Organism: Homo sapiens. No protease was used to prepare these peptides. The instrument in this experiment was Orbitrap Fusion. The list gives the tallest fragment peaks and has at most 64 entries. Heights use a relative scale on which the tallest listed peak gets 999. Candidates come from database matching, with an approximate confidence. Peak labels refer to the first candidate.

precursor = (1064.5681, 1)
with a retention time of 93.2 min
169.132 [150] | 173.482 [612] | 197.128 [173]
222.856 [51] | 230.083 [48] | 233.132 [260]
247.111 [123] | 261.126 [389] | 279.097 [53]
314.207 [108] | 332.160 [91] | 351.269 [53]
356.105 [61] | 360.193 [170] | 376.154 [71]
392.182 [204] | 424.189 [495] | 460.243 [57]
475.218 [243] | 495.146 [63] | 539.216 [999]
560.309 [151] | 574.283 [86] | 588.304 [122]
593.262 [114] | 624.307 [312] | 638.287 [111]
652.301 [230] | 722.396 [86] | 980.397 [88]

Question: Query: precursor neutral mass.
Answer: A neutral mass of 1063.561 Da follows from (m/z − 1.00728) × 1.

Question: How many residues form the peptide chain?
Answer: A total of 9 residues.

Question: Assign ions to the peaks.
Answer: 197.128 is b2-CH4SO | 233.132 is a2 | 261.126 is b2 | 279.097 is internal YD | 314.207 is y3 | 360.193 is b3-CH4SO | 392.182 is internal LYD | 424.189 is b3 | 475.218 is b4-CH4SO | 539.216 is b4 | 588.304 is b5-CH4SO | 624.307 is a5 | 652.301 is b5

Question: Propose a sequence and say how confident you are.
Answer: M(ox)LYDIVPVV
Probability: 0.99

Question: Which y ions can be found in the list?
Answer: y3.

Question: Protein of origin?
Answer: Nucleotidyltransferase MB21D2 (MB21D2, Q8IYB1), residues 231 to 239.